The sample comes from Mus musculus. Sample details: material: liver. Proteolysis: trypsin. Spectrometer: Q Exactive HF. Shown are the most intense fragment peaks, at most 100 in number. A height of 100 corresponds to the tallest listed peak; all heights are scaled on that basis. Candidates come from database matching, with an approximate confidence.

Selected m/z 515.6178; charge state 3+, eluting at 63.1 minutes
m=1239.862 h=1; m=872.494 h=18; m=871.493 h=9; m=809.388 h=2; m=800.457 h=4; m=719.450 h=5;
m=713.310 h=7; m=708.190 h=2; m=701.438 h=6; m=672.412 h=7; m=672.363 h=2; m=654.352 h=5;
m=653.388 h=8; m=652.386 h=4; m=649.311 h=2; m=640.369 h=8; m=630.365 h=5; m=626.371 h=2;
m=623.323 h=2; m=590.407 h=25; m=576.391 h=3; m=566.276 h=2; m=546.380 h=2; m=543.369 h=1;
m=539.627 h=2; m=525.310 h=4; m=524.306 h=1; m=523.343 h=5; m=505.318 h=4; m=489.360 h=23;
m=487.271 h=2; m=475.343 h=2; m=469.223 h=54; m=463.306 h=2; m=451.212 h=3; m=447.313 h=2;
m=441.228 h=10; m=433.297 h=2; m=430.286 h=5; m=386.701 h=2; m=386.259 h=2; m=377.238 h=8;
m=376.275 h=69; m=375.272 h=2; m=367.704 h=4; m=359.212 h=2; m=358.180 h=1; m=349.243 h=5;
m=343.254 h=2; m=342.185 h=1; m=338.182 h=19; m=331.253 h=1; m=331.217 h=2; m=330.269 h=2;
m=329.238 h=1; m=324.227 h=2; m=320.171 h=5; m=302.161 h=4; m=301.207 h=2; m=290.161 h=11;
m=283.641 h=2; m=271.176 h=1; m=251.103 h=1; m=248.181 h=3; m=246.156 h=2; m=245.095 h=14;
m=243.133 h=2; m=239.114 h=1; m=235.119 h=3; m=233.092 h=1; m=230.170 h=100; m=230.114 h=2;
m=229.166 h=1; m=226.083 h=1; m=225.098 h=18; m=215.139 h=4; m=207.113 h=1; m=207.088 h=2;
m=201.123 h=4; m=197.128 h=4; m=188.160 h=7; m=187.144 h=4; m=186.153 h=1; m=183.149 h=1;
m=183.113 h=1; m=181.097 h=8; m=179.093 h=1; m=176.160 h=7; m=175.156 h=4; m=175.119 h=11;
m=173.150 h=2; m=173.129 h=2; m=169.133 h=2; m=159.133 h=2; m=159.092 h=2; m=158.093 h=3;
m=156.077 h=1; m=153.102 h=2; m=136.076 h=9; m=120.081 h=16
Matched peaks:
m/z 207.088: b2-H2O
m/z 225.098: b2
m/z 230.170: intact tag
m/z 283.641: b5 2+
m/z 320.171: b3-H2O
m/z 338.182: b3
m/z 342.185: internal LMP
m/z 358.180: internal PM[+15.9949]L
m/z 376.275: y1
m/z 441.228: a4
m/z 451.212: b4-H2O
m/z 469.223: b4
m/z 489.360: y2
m/z 566.276: b5
m/z 590.407: y3
m/z 649.311: b6-CH4SO
m/z 701.438: y4-H2O
m/z 713.310: b6
m/z 719.450: y4
Best hit: HSLMPM[+15.9949]LETLK[+229.1629]
ID confidence: confident, 98%
Chemical formula: C65[13C]4H118N15[15N]O19S2 | Intensity explained: 54% | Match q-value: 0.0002 | Species: Mus musculus | Measured neutral mass: 1543.832 Da